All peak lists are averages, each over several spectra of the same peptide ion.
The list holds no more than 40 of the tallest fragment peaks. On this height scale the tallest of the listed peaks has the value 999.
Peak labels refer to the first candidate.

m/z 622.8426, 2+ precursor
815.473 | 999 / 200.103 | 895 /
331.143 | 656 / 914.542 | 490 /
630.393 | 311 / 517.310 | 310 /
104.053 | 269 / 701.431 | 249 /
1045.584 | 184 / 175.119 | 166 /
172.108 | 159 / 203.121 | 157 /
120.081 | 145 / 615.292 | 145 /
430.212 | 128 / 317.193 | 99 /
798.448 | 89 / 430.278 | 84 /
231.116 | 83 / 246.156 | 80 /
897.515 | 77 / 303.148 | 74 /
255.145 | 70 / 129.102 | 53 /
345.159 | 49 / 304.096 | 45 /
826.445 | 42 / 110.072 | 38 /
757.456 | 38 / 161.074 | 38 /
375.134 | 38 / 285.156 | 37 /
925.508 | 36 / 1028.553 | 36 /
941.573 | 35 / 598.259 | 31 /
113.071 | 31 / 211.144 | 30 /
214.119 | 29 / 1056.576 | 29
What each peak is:
- 104.053: immonium M
- 172.108: a2
- 175.119: y1
- 200.103: b2
- 203.121: int VM-CO
- 214.119: int VN
- 231.116: int VM
- 246.156: y2
- 285.156: int VNA
- 303.148: a3
- 317.193: y3
- 331.143: b3
- 345.159: int MVN
- 430.212: b4
- 430.278: y4
- 517.310: y5
- 615.292: b6
- 630.393: y6
- 701.431: y7
- 798.448: y8-NH3
- 815.473: y8
- 897.515: y9-NH3
- 914.542: y9
- 1028.553: y10-NH3
- 1045.584: y10
Call: [Carbamyl]-GVMVNALSLAAR (confidence 0.99)
Modifications: carbamylation on the N-terminus; Monoisotopic mass: 1243.6707 Da; Bonds covered: 10 of 11; Protein: Peptidase T (pepT, P29745); Residues: 229-240; Residues the ladder does not order: G1-V2

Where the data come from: The sample comes from Escherichia coli. Fragmentation: HCD.